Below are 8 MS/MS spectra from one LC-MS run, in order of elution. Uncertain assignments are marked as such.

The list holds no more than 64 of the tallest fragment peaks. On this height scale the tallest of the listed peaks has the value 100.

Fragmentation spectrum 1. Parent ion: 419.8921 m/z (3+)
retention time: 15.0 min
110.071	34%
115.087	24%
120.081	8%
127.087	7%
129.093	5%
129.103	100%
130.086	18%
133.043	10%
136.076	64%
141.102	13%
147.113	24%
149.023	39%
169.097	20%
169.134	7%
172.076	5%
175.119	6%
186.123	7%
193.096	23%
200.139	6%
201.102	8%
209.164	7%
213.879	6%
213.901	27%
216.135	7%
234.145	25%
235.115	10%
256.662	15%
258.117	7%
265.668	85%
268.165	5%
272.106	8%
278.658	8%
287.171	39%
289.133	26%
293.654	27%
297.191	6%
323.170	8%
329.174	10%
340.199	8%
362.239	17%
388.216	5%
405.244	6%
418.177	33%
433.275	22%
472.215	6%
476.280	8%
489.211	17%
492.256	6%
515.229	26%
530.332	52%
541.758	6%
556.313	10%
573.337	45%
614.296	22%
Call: C[Carbamidomethyl]KEPVAPAK[Carbamyl]SK [90%]
Marked peaks:
110.071	34% (?)
115.087	24% (?)
120.081	8% (?)
127.087	7% (?)
129.093	5% (?)
129.103	100% (y(1)-H2O)
130.086	18% (y(1)-NH3)
133.043	10% (a(1))
136.076	64% (?)
141.102	13% (?)
147.113	24% (y(1))
149.023	39% (?)
169.097	20% (?)
169.134	7% (?)
172.076	5% (?)
175.119	6% (?)
186.123	7% (?)
193.096	23% (?)
200.139	6% (?)
201.102	8% (?)
209.164	7% (?)
213.879	6% (?)
213.901	27% (?)
216.135	7% (y(2)-H2O)
234.145	25% (y(2))
235.115	10% (?)
256.662	15% (?)
258.117	7% (b(4)^2)
265.668	85% (?)
268.165	5% (PVA internal)
272.106	8% (b(2)-NH3)
278.658	8% (y(5)-NH3^2)
287.171	39% (y(5)^2)
289.133	26% (b(2))
293.654	27% (?)
297.191	6% (?)
323.170	8% (?)
329.174	10% (?)
340.199	8% (PAK[Carbamyl] internal)
362.239	17% (?)
388.216	5% (y(3)-NH3)
405.244	6% (y(3))
418.177	33% (b(3))
433.275	22% (?)
472.215	6% (?)
476.280	8% (y(4))
489.211	17% (?)
492.256	6% (?)
515.229	26% (b(4))
530.332	52% (?)
541.758	6% (?)
556.313	10% (y(5)-NH3)
573.337	45% (y(5))
614.296	22% (b(5))

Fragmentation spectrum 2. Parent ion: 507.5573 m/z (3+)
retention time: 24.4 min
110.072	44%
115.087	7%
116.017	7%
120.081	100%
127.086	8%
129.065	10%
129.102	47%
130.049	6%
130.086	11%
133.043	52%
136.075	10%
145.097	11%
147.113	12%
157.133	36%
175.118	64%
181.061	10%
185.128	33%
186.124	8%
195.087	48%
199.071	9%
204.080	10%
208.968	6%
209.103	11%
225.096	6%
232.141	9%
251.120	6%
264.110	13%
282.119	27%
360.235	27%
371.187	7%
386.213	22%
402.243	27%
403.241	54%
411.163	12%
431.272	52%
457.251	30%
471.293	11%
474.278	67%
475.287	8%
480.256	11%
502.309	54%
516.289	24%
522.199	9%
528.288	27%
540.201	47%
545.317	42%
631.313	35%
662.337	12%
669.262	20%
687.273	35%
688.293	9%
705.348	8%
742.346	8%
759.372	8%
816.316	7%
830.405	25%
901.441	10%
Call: GHSEEFEC[Carbamidomethyl]AAGK[Carbamyl]R [90%]
Marked peaks:
110.072	44% (immonium H)
115.087	7% (?)
116.017	7% (?)
120.081	100% (immonium F)
127.086	8% (?)
129.065	10% (AG internal)
129.102	47% (?)
130.049	6% (?)
130.086	11% (?)
133.043	52% (immonium C(cam))
136.075	10% (?)
145.097	11% (?)
147.113	12% (?)
157.133	36% (?)
175.118	64% (y(1))
181.061	10% (?)
185.128	33% (?)
186.124	8% (?)
195.087	48% (b(2))
199.071	9% (?)
204.080	10% (?)
208.968	6% (?)
209.103	11% (?)
225.096	6% (HS internal)
232.141	9% (?)
251.120	6% (?)
264.110	13% (b(3)-H2O)
282.119	27% (b(3))
360.235	27% (?)
371.187	7% (?)
386.213	22% (y(3)-NH3)
402.243	27% (?)
403.241	54% (y(3))
411.163	12% (b(4))
431.272	52% (?)
457.251	30% (y(4)-NH3)
471.293	11% (?)
474.278	67% (y(4))
475.287	8% (?)
480.256	11% (?)
502.309	54% (?)
516.289	24% (?)
522.199	9% (b(5)-H2O)
528.288	27% (y(5)-NH3)
540.201	47% (b(5))
545.317	42% (y(5))
631.313	35% (?)
662.337	12% (?)
669.262	20% (b(6)-H2O)
687.273	35% (b(6))
688.293	9% (?)
705.348	8% (y(6))
742.346	8% (?)
759.372	8% (?)
816.316	7% (b(7))
830.405	25% (?)
901.441	10% (?)

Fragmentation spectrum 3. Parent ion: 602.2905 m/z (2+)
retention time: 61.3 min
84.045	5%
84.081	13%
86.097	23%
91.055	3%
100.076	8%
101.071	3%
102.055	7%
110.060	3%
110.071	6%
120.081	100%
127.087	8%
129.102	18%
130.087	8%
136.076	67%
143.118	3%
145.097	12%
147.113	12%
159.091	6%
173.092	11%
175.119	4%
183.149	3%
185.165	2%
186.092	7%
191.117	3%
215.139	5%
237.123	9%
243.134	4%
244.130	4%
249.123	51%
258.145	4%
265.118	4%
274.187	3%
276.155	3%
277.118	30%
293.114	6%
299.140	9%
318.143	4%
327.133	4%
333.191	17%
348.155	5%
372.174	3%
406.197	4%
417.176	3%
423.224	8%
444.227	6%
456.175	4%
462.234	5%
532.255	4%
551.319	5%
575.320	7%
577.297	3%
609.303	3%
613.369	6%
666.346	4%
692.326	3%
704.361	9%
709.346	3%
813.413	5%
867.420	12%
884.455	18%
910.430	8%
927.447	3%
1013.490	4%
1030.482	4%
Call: [Carbamyl]-FEAFDKFEK [70%] / FEAFDK[Carbamyl]FEK [15%]
Marked peaks for the first candidate:
84.045	5% (immonium E-H2O)
84.081	13% (immonium K-NH3)
86.097	23% (?)
91.055	3% (?)
100.076	8% (?)
101.071	3% (?)
102.055	7% (immonium E)
110.060	3% (?)
110.071	6% (?)
120.081	100% (immonium F)
127.087	8% (?)
129.102	18% (y(1)-H2O)
130.087	8% (y(1)-NH3)
136.076	67% (?)
143.118	3% (?)
145.097	12% (?)
147.113	12% (y(1))
159.091	6% (?)
173.092	11% (?)
175.119	4% (?)
183.149	3% (?)
185.165	2% (?)
186.092	7% (?)
191.117	3% (?)
215.139	5% (?)
237.123	9% (?)
243.134	4% (?)
244.130	4% (?)
249.123	51% (?)
258.145	4% (y(2)-H2O)
265.118	4% (?)
274.187	3% (?)
276.155	3% (y(2))
277.118	30% (?)
293.114	6% (?)
299.140	9% (?)
318.143	4% (?)
327.133	4% (?)
333.191	17% (?)
348.155	5% (EAF internal)
372.174	3% (?)
406.197	4% (y(3)-NH3)
417.176	3% (?)
423.224	8% (y(3))
444.227	6% (?)
456.175	4% (?)
462.234	5% (AFDK internal)
532.255	4% (?)
551.319	5% (y(4))
575.320	7% (?)
577.297	3% (?)
609.303	3% (?)
613.369	6% (?)
666.346	4% (y(5))
692.326	3% (?)
704.361	9% (?)
709.346	3% (?)
813.413	5% (y(6))
867.420	12% (y(7)-NH3)
884.455	18% (y(7))
910.430	8% (?)
927.447	3% (?)
1013.490	4% (y(8))
1030.482	4% (?)

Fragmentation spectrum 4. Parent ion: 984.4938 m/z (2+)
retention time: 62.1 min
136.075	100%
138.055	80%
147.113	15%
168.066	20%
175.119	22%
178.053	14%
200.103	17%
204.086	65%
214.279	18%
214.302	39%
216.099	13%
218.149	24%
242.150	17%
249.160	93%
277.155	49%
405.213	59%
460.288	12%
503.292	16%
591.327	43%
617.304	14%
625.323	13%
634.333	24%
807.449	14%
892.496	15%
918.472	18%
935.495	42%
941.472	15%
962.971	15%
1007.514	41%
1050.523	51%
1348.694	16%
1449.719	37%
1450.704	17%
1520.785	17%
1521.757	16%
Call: YLQATNNLDSTIMNK[Carbamyl]AK [70%]
Marked peaks:
136.075	100% (immonium Y)
138.055	80% (?)
147.113	15% (y(1))
168.066	20% (?)
175.119	22% (?)
178.053	14% (?)
200.103	17% (QA internal)
204.086	65% (?)
214.279	18% (?)
214.302	39% (?)
216.099	13% (TN internal)
218.149	24% (y(2))
242.150	17% (LQ internal)
249.160	93% (a(2))
277.155	49% (b(2))
405.213	59% (b(3))
460.288	12% (?)
503.292	16% (y(4))
591.327	43% (?)
617.304	14% (y(5)-NH3)
625.323	13% (?)
634.333	24% (y(5))
807.449	14% (?)
892.496	15% (?)
918.472	18% (b(8))
935.495	42% (y(8))
941.472	15% (?)
962.971	15% (?)
1007.514	41% (?)
1050.523	51% (y(9))
1348.694	16% (?)
1449.719	37% (?)
1450.704	17% (?)
1520.785	17% (?)
1521.757	16% (?)

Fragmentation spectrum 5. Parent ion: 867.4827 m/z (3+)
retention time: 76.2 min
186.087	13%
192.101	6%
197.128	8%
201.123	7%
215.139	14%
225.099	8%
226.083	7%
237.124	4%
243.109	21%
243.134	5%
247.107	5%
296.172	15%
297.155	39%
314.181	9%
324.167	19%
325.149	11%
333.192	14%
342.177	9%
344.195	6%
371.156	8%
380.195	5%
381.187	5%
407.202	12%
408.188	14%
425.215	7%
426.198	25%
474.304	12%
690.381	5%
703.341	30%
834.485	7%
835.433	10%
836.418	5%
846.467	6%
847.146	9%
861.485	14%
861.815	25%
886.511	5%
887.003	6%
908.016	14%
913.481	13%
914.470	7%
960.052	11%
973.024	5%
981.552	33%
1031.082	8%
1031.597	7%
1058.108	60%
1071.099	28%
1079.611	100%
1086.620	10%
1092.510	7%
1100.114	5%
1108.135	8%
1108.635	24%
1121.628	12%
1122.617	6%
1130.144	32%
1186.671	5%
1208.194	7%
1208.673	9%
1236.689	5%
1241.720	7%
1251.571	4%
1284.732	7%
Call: QGGVTPVFFNIRPK[Carbamyl]AVGVSEISVR [85%]
Marked peaks:
186.087	13% (b(2))
192.101	6% (?)
197.128	8% (PV internal)
201.123	7% (VT internal)
215.139	14% (EI-CO internal)
225.099	8% (b(3)-H2O)
226.083	7% (b(3)-NH3)
237.124	4% (?)
243.109	21% (b(3))
243.134	5% (EI internal)
247.107	5% (?)
296.172	15% (?)
297.155	39% (?)
314.181	9% (a(4))
324.167	19% (b(4)-H2O)
325.149	11% (b(4)-NH3)
333.192	14% (?)
342.177	9% (b(4))
344.195	6% (y(3)-NH3)
371.156	8% (?)
380.195	5% (?)
381.187	5% (?)
407.202	12% (?)
408.188	14% (?)
425.215	7% (b(5)-H2O)
426.198	25% (b(5)-NH3)
474.304	12% (y(4))
690.381	5% (y(6))
703.341	30% (?)
834.485	7% (y(15)^2)
835.433	10% (?)
836.418	5% (?)
846.467	6% (y(8))
847.146	9% (?)
861.485	14% (prec-H2O^3)
861.815	25% (prec-NH3^3)
886.511	5% (?)
887.003	6% (?)
908.016	14% (y(16)^2)
913.481	13% (?)
914.470	7% (?)
960.052	11% (?)
973.024	5% (?)
981.552	33% (y(17)^2)
1031.082	8% (y(18)^2)
1031.597	7% (?)
1058.108	60% (?)
1071.099	28% (y(19)-NH3^2)
1079.611	100% (y(19)^2)
1086.620	10% (?)
1092.510	7% (?)
1100.114	5% (?)
1108.135	8% (?)
1108.635	24% (?)
1121.628	12% (y(20)-NH3^2)
1122.617	6% (?)
1130.144	32% (y(20)^2)
1186.671	5% (?)
1208.194	7% (?)
1208.673	9% (?)
1236.689	5% (y(23)^2)
1241.720	7% (?)
1251.571	4% (?)
1284.732	7% (y(12))

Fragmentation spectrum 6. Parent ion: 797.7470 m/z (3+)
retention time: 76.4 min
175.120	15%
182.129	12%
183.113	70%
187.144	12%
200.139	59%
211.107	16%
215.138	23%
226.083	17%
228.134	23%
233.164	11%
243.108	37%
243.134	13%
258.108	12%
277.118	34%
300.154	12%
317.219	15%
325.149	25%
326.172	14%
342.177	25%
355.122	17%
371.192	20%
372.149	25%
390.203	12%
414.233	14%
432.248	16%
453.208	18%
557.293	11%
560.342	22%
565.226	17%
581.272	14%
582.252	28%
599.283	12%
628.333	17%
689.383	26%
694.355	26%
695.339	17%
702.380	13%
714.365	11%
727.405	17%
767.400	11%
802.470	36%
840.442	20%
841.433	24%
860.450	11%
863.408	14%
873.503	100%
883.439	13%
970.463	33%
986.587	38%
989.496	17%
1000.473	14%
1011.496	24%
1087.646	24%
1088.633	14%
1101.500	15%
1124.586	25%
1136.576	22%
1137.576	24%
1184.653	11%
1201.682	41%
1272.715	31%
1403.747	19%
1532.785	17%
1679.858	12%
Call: QVNQELFEMALKVSQ[Deamidated]ASLAQR [25%] / QVNQELFEMALKVSQASLAQ[Deamidated]R [25%]
Marked peaks for the first candidate:
175.120	15% (y(1))
182.129	12% (?)
183.113	70% (?)
187.144	12% (?)
200.139	59% (a(2))
211.107	16% (b(2)-NH3)
215.138	23% (?)
226.083	17% (?)
228.134	23% (b(2))
233.164	11% (?)
243.108	37% (?)
243.134	13% (?)
258.108	12% (?)
277.118	34% (?)
300.154	12% (?)
317.219	15% (?)
325.149	25% (b(3)-NH3)
326.172	14% (?)
342.177	25% (b(3))
355.122	17% (?)
371.192	20% (QEL internal)
372.149	25% (NQE internal)
390.203	12% (ELF internal)
414.233	14% (?)
432.248	16% (?)
453.208	18% (b(4)-NH3)
557.293	11% (y(5)-NH3)
560.342	22% (?)
565.226	17% (?)
581.272	14% (b(5)-H2O)
582.252	28% (b(5)-NH3)
599.283	12% (b(5))
628.333	17% (y(6)-NH3)
689.383	26% (?)
694.355	26% (b(6)-H2O)
695.339	17% (b(6)-NH3)
702.380	13% (y(13)^2)
714.365	11% (?)
727.405	17% (?)
767.400	11% (?)
802.470	36% (?)
840.442	20% (y(15)^2)
841.433	24% (b(7)-H2O)
860.450	11% (?)
863.408	14% (?)
873.503	100% (?)
883.439	13% (?)
970.463	33% (b(8)-H2O)
986.587	38% (?)
989.496	17% (?)
1000.473	14% (?)
1011.496	24% (?)
1087.646	24% (?)
1088.633	14% (?)
1101.500	15% (b(9)-H2O)
1124.586	25% (?)
1136.576	22% (?)
1137.576	24% (?)
1184.653	11% (y(11)-NH3)
1201.682	41% (y(11))
1272.715	31% (y(12))
1403.747	19% (y(13))
1532.785	17% (y(14))
1679.858	12% (y(15))

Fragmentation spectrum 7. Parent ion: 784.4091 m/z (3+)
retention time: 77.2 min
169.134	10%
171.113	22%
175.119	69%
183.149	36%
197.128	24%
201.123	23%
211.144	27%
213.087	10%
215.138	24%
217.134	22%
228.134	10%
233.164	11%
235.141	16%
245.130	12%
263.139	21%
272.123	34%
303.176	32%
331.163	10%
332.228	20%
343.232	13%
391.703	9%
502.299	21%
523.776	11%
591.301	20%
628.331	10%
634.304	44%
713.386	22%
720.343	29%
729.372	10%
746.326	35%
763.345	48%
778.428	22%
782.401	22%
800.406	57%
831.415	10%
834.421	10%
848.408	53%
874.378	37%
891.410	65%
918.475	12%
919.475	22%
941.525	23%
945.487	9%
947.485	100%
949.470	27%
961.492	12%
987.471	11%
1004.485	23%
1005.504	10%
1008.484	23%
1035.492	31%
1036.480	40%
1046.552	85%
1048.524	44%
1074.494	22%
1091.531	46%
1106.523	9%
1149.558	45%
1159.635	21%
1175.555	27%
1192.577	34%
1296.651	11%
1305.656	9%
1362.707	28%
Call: KSDPSLTAFVLTSLQEC[Carbamidomethyl]K[Carbamyl]QR [90%]
Marked peaks:
169.134	10% (?)
171.113	22% (?)
175.119	69% (y(1))
183.149	36% (?)
197.128	24% (LT-H2O internal)
201.123	23% (SL internal)
211.144	27% (?)
213.087	10% (DP internal)
215.138	24% (LT internal)
217.134	22% (?)
228.134	10% (?)
233.164	11% (?)
235.141	16% (?)
245.130	12% (?)
263.139	21% (?)
272.123	34% (?)
303.176	32% (y(2))
331.163	10% (b(3))
332.228	20% (?)
343.232	13% (?)
391.703	9% (b(8)-H2O^2)
502.299	21% (?)
523.776	11% (b(10)^2)
591.301	20% (?)
628.331	10% (b(6))
634.304	44% (y(4))
713.386	22% (?)
720.343	29% (?)
729.372	10% (b(7))
746.326	35% (y(5)-NH3)
763.345	48% (y(5))
778.428	22% (?)
782.401	22% (b(8)-H2O)
800.406	57% (b(8))
831.415	10% (?)
834.421	10% (?)
848.408	53% (?)
874.378	37% (y(6)-NH3)
891.410	65% (y(6))
918.475	12% (?)
919.475	22% (?)
941.525	23% (?)
945.487	9% (?)
947.485	100% (b(9))
949.470	27% (?)
961.492	12% (?)
987.471	11% (y(7)-NH3)
1004.485	23% (y(7))
1005.504	10% (?)
1008.484	23% (?)
1035.492	31% (?)
1036.480	40% (?)
1046.552	85% (b(10))
1048.524	44% (?)
1074.494	22% (y(8)-NH3)
1091.531	46% (y(8))
1106.523	9% (?)
1149.558	45% (?)
1159.635	21% (b(11))
1175.555	27% (y(9)-NH3)
1192.577	34% (y(9))
1296.651	11% (?)
1305.656	9% (y(10))
1362.707	28% (?)

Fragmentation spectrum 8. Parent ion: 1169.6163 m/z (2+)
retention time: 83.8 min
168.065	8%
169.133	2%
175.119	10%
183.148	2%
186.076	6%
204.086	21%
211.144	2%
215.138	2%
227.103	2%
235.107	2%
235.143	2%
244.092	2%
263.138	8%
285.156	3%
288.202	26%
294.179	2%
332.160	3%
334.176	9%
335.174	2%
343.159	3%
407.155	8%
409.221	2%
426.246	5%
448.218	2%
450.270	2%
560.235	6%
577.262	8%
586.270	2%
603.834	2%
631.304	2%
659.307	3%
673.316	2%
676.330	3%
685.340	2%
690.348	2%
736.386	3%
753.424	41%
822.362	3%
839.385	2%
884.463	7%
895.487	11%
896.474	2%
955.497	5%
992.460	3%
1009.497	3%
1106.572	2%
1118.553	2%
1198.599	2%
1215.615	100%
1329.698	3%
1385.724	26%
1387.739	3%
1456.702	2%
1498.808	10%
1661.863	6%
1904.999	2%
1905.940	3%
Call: VYAVNEYLGIPYAMPPVGDLR at M+1 [90%]
Marked peaks:
168.065	8% (?)
169.133	2% (?)
175.119	10% (y(1))
183.148	2% (IP-CO internal)
186.076	6% (?)
204.086	21% (?)
211.144	2% (IP internal)
215.138	2% (?)
227.103	2% (?)
235.107	2% (YA internal)
235.143	2% (a(2))
244.092	2% (NE internal)
263.138	8% (b(2))
285.156	3% (AVN internal)
288.202	26% (y(2))
294.179	2% (PPV internal)
332.160	3% (PYA internal)
334.176	9% (b(3))
335.174	2% (?)
343.159	3% (VNE internal)
407.155	8% (NEY internal)
409.221	2% (?)
426.246	5% (?)
448.218	2% (YAVN internal)
450.270	2% (?)
560.235	6% (?)
577.262	8% (?)
586.270	2% (?)
603.834	2% (?)
631.304	2% (?)
659.307	3% (b(6)-NH3)
673.316	2% (?)
676.330	3% (b(6))
685.340	2% (?)
690.348	2% (?)
736.386	3% (?)
753.424	41% (y(7))
822.362	3% (b(7)-NH3)
839.385	2% (b(7))
884.463	7% (y(8))
895.487	11% (?)
896.474	2% (?)
955.497	5% (y(9))
992.460	3% (?)
1009.497	3% (b(9))
1106.572	2% (?)
1118.553	2% (?)
1198.599	2% (y(11)-NH3)
1215.615	100% (y(11))
1329.698	3% (?)
1385.724	26% (y(13))
1387.739	3% (?)
1456.702	2% (?)
1498.808	10% (y(14))
1661.863	6% (y(15))
1904.999	2% (?)
1905.940	3% (?)

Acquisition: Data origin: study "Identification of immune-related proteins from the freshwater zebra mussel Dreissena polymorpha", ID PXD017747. The sample analysed here came from Dreissena polymorpha. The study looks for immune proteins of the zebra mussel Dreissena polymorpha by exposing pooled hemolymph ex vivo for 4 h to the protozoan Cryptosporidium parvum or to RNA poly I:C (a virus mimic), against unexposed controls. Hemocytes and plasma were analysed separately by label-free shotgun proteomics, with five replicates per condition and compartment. The proteins had been digested by trypsin. Run on Q Exactive HF.